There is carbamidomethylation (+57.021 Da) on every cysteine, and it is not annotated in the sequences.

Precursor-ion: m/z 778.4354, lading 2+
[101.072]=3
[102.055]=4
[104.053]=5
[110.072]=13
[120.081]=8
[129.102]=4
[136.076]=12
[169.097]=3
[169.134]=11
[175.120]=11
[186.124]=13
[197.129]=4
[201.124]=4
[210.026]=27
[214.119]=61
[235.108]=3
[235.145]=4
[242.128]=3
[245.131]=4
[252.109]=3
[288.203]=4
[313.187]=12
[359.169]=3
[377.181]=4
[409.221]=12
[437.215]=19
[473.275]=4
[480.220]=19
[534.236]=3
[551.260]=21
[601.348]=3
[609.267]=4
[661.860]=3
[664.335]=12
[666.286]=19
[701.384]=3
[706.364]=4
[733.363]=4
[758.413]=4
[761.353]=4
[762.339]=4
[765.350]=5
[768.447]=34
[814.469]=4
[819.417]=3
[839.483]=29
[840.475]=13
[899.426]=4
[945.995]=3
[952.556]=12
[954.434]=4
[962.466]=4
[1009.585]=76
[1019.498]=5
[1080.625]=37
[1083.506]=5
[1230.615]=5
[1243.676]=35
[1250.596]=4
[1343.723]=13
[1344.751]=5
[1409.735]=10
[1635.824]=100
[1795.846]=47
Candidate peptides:
* VNVYAGLAGFYLLR (confident)
Modifications: none
Calculated monoisotopic mass: 1554.8558 Da
Explained intensity: 43%
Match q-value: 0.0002
Species: Acanthamoeba castellanii
Observed mass: 1554.856 Da
Residues the ladder does not order: V1-N2, G9-L12
Peak identities: 1009.585 (y9), 214.119 (b2), 1080.625 (y10), 1243.676 (y11), 768.447 (y6), 839.483 (y7), 186.124 (a2), 136.076 (immonium Y), 952.556 (y8), 313.187 (b3), 175.120 (y1), 120.081 (immonium F), 288.203 (y2), 377.181 (internal NVY), 235.108 (internal YA)

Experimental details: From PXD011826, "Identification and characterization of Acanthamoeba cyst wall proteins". The specimen is from Acanthamoeba castellanii str. Neff. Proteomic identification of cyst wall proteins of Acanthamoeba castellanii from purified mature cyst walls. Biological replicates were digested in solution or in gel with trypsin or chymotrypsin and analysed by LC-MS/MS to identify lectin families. The peptides result from digestion with trypsin.